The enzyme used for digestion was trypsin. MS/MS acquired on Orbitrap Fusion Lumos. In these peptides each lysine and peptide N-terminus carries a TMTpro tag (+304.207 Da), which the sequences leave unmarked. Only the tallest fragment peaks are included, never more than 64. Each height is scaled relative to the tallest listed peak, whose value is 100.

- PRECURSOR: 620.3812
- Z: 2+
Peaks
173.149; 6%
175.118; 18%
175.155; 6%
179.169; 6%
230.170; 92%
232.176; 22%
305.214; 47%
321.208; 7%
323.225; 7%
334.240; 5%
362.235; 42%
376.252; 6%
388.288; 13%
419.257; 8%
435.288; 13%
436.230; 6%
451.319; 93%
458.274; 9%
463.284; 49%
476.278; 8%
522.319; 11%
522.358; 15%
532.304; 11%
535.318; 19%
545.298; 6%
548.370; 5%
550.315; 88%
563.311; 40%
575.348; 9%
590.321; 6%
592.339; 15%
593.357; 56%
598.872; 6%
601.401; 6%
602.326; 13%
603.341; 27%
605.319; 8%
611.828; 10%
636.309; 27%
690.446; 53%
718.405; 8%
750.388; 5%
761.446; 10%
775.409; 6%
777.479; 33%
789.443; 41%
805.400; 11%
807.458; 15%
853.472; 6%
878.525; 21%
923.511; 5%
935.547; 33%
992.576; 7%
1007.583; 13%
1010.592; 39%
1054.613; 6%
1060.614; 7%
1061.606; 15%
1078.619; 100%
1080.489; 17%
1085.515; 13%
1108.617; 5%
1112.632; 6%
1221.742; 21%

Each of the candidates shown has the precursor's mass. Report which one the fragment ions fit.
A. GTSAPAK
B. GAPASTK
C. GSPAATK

GTSAPAK (A). Matched ions (b and y): 10 for A, 4 for B and 4 for C.

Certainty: 0.90
Assigned peaks: y1 = 451.319 | y2 = 522.358 | y4 = 690.446 | y5 = 777.479 | y6 = 878.525 | b1 = 362.235 | b2 = 463.284 | b3 = 550.315 | b5 = 718.405 | b6 = 789.443 | y3-18 = 601.401 | b3-18 = 532.304 | b4-18 = 603.341 | a1 = 334.240 | a2 = 435.288 | a3 = 522.319 | a6 = 761.446 | cleaved tag = 305.214